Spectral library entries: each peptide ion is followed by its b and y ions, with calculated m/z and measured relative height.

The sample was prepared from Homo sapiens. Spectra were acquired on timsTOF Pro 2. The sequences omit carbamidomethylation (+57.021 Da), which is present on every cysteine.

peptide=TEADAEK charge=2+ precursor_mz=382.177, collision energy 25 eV
276.155	28	y2+
347.193	52	y3+
462.219	53	y4+
533.257	100	y5+
662.299	15	y6+

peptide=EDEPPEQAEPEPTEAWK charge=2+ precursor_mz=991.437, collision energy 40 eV
333.192	100	y2+
374.119	21	b3+
404.229	96	y3+
471.172	74	b4+
533.272	25	y4+
697.268	91	b6+
731.372	84	y6+
825.326	56	b7+
896.363	39	b8+
957.468	40	y8+
1025.406	39	b9+
1086.510	40	y9+
1157.547	61	y10+

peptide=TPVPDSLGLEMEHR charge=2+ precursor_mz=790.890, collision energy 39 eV
298.176	100	b3+
312.178	64	y2+
510.256	86	b5+
572.261	52	y4+
597.288	20	b6+
701.304	22	y5+
814.388	46	y6+
871.409	88	y7+
1071.525	22	y9+
1283.605	26	y11+